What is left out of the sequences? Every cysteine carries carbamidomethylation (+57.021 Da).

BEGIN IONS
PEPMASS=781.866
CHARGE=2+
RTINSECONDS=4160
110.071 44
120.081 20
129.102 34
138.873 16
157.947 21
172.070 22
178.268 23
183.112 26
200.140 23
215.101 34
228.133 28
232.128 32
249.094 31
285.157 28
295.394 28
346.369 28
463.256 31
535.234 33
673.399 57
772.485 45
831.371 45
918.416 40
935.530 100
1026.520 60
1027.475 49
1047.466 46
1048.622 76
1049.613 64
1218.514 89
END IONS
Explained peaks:
| m/z | ion |
|---|---|
| 232.128 | y(2)+ +NV |
| 285.157 | b(2)+ +NK[+42.0106] |
| 831.371 | b(6)+ |
| 918.416 | b(7)+ +S |
| 1047.466 | b(8)+ +E |
| 1218.514 | b(10)+ +GN |
| 215.101 | y(2)-NH3+ |
| 110.071 | Imm-H |
| 120.081 | Imm-F |
Peptide candidates:
1. NK[+42.0106]HFFDSEGNLNV	probable, 85%
Calculated monoisotopic mass: 1561.7161 Da
Matched intensity: 32%
Protein: Amidophosphoribosyltransferase (purF, P65831)
Residues whose order the peaks leave open: N1-K2, H3-D6, G9-N10, N12-V13

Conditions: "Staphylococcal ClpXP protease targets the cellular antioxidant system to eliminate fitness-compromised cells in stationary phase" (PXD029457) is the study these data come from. Source organism: Staphylococcus aureus. The protease used was trypsin. The experiment used Orbitrap Fusion Lumos as its mass spectrometer.